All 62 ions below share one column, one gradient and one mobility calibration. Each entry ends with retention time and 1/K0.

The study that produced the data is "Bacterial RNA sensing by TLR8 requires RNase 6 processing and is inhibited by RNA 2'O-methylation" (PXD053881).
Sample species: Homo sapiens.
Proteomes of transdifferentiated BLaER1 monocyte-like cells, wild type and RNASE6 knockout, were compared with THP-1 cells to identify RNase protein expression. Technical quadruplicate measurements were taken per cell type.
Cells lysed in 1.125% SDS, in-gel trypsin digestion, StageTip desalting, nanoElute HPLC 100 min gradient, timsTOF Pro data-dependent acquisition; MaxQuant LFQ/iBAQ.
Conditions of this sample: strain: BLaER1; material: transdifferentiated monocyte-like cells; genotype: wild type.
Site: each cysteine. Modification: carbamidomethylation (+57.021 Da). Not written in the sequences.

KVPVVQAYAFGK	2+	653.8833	40.1	0.941
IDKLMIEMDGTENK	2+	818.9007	44.3	1.046
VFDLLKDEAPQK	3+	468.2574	48.0	0.783
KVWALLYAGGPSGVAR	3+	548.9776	62.7	0.810
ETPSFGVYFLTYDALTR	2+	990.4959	89.7	1.166
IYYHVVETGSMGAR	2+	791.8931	33.1	1.021
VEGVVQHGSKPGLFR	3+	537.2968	21.3	0.809
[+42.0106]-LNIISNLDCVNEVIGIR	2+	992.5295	92.8	1.146
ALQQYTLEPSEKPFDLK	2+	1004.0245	62.7	1.197
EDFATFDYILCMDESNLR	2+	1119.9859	89.4	1.213
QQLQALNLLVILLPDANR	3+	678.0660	95.2	0.940
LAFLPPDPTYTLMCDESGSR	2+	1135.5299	84.5	1.220
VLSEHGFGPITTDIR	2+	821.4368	54.6	1.053
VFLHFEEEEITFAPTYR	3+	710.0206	77.9	0.879
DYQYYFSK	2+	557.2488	43.4	0.872
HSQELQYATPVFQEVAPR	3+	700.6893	61.4	0.844
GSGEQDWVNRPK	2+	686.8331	13.6	0.975
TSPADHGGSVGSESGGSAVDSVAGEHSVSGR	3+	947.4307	25.4	1.118
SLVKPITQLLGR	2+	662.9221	63.8	0.986
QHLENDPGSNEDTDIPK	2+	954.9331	19.2	1.089
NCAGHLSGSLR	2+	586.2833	8.7	0.913
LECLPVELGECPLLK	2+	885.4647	80.6	1.104
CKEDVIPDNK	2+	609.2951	9.6	0.898
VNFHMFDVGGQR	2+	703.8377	55.3	0.974
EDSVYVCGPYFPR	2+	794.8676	63.3	1.027
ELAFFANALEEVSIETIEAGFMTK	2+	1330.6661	95.3	1.380
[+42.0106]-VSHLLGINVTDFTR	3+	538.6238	81.3	0.793
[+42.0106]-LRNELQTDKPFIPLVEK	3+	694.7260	67.9	0.924
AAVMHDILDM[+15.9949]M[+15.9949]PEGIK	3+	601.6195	54.2	0.816
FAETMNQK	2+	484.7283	10.4	0.789
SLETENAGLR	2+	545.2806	18.2	0.840
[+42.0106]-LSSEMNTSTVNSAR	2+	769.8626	30.9	1.001
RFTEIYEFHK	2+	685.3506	32.0	0.971
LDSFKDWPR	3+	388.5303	40.2	0.691
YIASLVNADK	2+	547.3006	33.8	0.844
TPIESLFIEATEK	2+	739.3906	80.4	0.962
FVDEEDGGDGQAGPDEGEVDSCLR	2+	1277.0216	47.6	1.227
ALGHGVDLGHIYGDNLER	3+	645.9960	51.1	0.897
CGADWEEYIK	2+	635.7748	61.0	0.923
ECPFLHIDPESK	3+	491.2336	47.8	0.804
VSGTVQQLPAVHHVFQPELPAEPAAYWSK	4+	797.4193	73.2	0.925
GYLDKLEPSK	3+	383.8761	32.9	0.713
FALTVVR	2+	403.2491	45.3	0.759
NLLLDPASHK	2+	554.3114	28.1	0.885
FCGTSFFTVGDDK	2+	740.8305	66.2	0.995
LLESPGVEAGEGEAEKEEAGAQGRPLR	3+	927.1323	43.3	1.147
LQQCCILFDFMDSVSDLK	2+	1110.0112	93.0	1.252
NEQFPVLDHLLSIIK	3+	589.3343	91.3	0.846
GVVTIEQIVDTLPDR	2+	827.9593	85.5	1.062
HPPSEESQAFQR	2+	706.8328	9.5	0.962
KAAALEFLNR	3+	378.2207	38.7	0.689
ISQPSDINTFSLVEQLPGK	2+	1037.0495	78.6	1.160
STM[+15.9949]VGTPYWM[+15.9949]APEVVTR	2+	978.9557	64.7	1.130
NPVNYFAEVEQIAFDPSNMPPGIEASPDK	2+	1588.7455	92.0	1.458
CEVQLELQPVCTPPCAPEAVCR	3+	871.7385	70.0	0.959
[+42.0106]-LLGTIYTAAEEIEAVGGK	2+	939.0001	94.5	1.129
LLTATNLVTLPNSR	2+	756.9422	68.7	1.019
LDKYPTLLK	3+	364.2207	33.8	0.722
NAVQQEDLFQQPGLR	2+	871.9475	56.3	1.065
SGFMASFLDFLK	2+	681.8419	93.1	0.978
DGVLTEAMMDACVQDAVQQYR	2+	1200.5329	84.5	1.258
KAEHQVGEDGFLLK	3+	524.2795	27.4	0.839